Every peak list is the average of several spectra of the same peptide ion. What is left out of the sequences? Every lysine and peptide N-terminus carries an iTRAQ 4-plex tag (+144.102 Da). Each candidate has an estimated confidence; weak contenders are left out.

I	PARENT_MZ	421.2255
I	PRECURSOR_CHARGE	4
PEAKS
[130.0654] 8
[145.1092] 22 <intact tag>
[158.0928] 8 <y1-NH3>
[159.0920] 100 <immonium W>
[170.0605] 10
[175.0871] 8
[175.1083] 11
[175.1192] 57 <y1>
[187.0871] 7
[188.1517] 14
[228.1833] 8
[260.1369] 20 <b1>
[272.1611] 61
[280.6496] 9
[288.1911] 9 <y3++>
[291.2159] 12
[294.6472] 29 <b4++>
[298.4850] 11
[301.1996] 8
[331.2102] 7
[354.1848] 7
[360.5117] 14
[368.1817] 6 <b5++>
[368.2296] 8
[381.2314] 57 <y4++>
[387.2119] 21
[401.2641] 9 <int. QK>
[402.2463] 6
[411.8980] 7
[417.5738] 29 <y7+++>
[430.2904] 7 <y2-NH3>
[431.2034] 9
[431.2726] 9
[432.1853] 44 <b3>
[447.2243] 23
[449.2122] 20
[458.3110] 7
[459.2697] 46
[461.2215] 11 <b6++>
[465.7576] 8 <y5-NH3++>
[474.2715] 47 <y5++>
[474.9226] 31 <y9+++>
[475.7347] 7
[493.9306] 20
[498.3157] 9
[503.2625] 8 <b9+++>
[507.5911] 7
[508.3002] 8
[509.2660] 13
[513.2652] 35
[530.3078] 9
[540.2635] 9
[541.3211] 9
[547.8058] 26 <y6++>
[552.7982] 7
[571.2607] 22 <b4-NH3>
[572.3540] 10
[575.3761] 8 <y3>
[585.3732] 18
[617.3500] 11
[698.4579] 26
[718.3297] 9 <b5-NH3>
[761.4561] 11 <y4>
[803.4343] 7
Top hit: DGDRFWWQKR
Chance of being right: 99%
Formula: C72[13C]6H112N22[15N]2O18
Intensity explained: 51%

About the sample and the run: Sample organism: Plasmodium falciparum. Fragmentation | HCD.